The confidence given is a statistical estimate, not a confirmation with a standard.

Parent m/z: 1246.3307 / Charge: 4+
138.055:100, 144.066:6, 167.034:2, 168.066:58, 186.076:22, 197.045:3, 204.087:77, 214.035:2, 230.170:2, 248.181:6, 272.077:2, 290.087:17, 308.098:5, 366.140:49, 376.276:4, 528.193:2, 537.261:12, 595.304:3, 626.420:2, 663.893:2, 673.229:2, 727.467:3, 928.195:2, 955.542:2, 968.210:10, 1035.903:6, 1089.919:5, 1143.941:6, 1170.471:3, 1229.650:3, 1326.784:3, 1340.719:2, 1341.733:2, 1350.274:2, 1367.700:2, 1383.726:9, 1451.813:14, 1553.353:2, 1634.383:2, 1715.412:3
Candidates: unidentified

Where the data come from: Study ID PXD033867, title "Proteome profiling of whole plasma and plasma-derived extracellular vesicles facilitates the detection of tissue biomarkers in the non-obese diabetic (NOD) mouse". The material is from Mus musculus. Sample details: strain: NOD; fraction: HiRIEF fraction 02. Digestion protease: trypsin. Fragmentation: HCD; instrument: Q Exactive HF.